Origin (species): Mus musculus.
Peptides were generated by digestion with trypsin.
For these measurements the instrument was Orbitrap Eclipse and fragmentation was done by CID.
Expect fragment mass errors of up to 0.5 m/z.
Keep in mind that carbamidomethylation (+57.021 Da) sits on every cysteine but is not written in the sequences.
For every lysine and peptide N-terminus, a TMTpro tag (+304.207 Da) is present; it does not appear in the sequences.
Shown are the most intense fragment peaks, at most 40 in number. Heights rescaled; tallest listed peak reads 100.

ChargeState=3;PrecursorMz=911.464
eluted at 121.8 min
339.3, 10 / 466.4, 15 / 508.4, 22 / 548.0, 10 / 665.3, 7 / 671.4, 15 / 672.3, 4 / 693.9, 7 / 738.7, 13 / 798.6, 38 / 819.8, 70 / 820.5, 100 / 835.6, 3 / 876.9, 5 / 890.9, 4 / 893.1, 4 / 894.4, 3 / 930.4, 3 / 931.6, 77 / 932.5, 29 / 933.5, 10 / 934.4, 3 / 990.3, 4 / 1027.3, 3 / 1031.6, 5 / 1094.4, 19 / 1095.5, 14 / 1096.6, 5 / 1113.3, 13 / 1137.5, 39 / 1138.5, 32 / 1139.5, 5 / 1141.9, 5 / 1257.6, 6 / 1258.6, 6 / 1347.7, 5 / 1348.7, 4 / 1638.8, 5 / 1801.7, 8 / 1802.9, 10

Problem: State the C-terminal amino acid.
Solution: It is lysine (K).

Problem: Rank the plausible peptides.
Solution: GMGGYYGFPLQYYPYYGK
P(correct): 99%
Also possible: none found

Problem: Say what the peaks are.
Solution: 466.4 y5^2; 508.4 y2; 548.0 y6^2; 665.3 b10-18^2; 671.4 y3; 672.3 y3 isotope; 738.7 b11^2; 798.6 y10^2; 819.8 b12^2; 931.6 y5; 932.5 y5 isotope; 990.3 b7; 1031.6 b15^2; 1094.4 y6; 1095.5 y6 isotope; 1113.3 b16^2; 1137.5 b8; 1138.5 b8 isotope; 1141.9 b17^2; 1257.6 y7; 1347.7 b10; 1348.7 b10 isotope; 1638.8 b12; 1801.7 b13; 1802.9 b13 isotope